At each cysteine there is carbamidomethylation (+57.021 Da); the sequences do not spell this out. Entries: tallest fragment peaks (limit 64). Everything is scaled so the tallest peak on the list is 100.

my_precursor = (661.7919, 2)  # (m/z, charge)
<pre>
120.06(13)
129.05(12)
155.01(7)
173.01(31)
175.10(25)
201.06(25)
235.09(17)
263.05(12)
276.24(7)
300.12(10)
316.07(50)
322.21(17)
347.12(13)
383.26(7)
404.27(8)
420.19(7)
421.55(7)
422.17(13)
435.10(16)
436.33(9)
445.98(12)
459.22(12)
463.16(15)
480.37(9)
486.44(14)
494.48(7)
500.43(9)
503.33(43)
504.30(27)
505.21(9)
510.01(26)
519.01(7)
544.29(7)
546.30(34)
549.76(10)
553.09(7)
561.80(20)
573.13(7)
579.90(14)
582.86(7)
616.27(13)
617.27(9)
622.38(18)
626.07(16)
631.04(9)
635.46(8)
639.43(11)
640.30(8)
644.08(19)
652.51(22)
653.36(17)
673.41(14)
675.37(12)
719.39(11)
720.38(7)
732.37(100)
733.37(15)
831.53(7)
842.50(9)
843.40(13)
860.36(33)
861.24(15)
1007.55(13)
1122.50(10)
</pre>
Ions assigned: y1 175.10; y2 322.21; y3 459.22; y4 546.30; y5 675.37; y6 732.37; y7 860.36; y8 1007.55; y9 1122.50; y9²⁺ 561.80; b2 201.06; b3 316.07; b4 463.16; y7-NH3 843.40; b5-H2O 573.13; a2 173.01; a4 435.10; imm(F) 120.06; y6 iso1 733.37; y7 iso1 861.24
Likeliest peptide: AEDFQGESHFR
Confidence in the match: high, 99%
PTMs: none | Molecular formula: C57H79N17O20 | Calculated monoisotopic mass: 1321.5687 Da | Precursor error: +0.4 ppm | Matched intensity: 47% | Bond coverage: 9 of 10 | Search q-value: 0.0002 | Order taken from the database: A1-E2

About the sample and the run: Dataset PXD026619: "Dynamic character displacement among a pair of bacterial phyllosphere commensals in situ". Species listed for the study: Rhizobium sp. Leaf68 and Sphingomonas sp. Leaf257. Proteolysis was carried out with trypsin. The instrument was Orbitrap Fusion, and the fragmentation method was HCD. Fragment masses are of low resolution, good to about 0.5 m/z.